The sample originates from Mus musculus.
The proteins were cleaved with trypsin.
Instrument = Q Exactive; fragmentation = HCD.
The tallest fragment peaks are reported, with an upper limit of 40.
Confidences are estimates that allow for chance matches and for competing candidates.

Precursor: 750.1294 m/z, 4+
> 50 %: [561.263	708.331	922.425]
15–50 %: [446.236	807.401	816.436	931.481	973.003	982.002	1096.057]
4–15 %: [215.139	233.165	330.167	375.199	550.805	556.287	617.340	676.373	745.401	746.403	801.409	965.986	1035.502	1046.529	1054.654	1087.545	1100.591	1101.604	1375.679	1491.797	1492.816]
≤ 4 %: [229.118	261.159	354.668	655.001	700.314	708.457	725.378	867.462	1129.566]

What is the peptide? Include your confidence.
1. FLNK[+114.0429]QAPQTVHLPSGETLDVFDAAER (0.99)

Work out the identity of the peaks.
internal TL at 215.14, internal LD at 229.12, a2 at 233.17, b2 at 261.16, internal TLD at 330.17, y6^2 at 354.67, b3 at 375.20, y4 at 446.24, y5 at 561.26, b4 at 617.34, b17^3 at 655.00, internal PQTVHL at 676.37, y6 at 708.33, b5 at 745.40, b12^2 at 746.40, y7 at 807.40, b6 at 816.44, y8 at 922.43, b16^2 at 931.48, b17-18^2 at 973.00, b17^2 at 982.00, y9 at 1035.50, b19-17^2 at 1087.55, b19^2 at 1096.06, b12 at 1491.80

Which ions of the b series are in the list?
b2, b3, b4, b5, b6, b12, b16, b17 and b19.

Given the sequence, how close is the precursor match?
m/z calculated: 750.1321. Resulting error: -3.6 ppm.

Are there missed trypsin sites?
Count: 0.

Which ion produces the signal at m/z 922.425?
That peak, m/z 922.425, is y8: the last 8 residues (DVFDAAER), charge 1+.